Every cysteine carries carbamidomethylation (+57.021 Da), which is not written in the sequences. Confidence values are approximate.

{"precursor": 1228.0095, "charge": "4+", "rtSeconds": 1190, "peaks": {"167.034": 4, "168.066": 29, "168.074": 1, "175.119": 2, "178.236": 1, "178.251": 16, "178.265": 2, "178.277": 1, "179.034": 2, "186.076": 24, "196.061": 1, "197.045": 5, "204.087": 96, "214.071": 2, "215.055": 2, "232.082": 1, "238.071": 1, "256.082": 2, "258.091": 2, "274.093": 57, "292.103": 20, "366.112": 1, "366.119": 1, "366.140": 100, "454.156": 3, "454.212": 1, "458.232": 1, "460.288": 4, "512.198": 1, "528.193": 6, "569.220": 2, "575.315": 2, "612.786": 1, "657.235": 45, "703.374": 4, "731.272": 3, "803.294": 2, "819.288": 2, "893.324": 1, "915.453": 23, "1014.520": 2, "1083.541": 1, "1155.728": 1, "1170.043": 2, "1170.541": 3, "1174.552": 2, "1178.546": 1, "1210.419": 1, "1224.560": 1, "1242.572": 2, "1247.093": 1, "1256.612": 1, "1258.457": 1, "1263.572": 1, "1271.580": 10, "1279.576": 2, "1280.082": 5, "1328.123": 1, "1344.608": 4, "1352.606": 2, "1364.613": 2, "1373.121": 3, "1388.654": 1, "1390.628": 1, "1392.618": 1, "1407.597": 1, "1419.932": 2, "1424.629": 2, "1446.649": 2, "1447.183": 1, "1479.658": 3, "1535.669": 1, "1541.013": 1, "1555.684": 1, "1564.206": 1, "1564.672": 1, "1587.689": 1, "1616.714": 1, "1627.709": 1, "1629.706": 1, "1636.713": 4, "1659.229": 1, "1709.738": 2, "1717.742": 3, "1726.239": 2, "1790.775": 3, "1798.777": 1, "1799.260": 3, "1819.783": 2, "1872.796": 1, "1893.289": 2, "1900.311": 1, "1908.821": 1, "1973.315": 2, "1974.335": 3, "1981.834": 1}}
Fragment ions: {"168.066": "HexNAc-2H2O", "175.119": "y1", "186.076": "HexNAc-H2O", "204.087": "HexNAc", "274.093": "NeuAc-H2O", "292.103": "NeuAc", "366.140": "HexHexNAc", "458.232": "y8++", "460.288": "y4", "528.193": "Hex2HexNAc", "575.315": "y5", "657.235": "HexHexNAcNeuAc", "703.374": "y6", "915.453": "y8", "1014.520": "y9", "1170.043": "Y0++", "1170.541": "Y0++ iso1", "1174.552": "y10", "1271.580": "Y1++", "1373.121": "Y2++", "1392.618": "y12", "1407.597": "b13-NH3", "1424.629": "b13", "1479.658": "y13", "1636.713": "b15"}
Peptide call: GLTFQQNASSMCVPDQDTAIR with an N-glycan of about 2570 Da, composition not settled [very likely, 90%]
Observed mass: 4908.009 Da

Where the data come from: The sample was taken from Homo sapiens. The digesting enzyme was trypsin. Data were collected with HCD fragmentation on Orbitrap Fusion Lumos.